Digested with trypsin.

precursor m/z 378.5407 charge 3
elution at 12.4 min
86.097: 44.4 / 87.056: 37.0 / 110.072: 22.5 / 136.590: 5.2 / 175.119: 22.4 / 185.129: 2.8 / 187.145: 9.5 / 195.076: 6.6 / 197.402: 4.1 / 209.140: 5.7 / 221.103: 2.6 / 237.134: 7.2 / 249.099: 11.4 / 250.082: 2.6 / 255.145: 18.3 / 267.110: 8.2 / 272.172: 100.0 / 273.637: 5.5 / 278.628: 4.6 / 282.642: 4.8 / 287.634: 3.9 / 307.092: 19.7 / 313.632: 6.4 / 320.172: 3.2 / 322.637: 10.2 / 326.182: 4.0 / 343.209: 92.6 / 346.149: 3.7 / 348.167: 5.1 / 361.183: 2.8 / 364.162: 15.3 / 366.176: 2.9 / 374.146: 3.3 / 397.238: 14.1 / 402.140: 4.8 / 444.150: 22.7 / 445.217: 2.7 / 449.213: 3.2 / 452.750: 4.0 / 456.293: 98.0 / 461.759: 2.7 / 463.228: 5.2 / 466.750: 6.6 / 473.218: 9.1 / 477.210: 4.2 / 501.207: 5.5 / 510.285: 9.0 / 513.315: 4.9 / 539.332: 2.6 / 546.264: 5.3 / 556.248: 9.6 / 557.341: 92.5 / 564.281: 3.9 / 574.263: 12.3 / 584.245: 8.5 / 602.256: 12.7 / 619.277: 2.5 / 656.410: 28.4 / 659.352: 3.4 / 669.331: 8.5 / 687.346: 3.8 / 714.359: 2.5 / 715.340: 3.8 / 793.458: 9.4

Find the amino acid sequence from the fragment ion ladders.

With a charge of 3+, the precursor at m/z 378.5407 amounts to 1132.600 Da as a neutral molecule.

y series, reading in from the C-terminus, initial value water plus a proton (19.018):
y1 175.119: +156.101 = R
y2 272.172: +97.053 = P
y3 343.209: +71.037 = A
y4 456.293: +113.084 = L/I
y5 557.341: +101.048 = T
y6 656.410: +99.069 = V
Remainder from the last y ion to MH+: 477.20 = unidentified residues

What the steps support is <477.20>VTLAPR; they leave the rest open. Leu and Ile weigh the same, so both are written L.

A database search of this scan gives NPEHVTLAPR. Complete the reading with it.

- NPEH: calculated 477.197, observed 477.20
Calculated mass 1132.599 Da; observed 1132.600 Da.

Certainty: 99%
Assignments:
272.172: y2
456.293: y4
343.209: y3
557.341: y5
86.097: L/I immonium
87.056: a1
656.410: y6
110.072: H immonium
175.119: y1
255.145: y2-17
364.162: PEH internal
397.238: y7^2
249.099: EH-18 internal
510.285: y9^2
267.110: EH internal
237.134: HV internal
195.076: b2-17
209.140: HV-28 internal
463.228: PEHV internal
136.590: y2^2
348.167: EHV-18 internal
452.750: y8-18^2
326.182: y3-17
564.281: PEHVT internal
346.149: PEH-18 internal
366.176: EHV internal
185.129: LA internal
461.759: y8^2
539.332: y5-18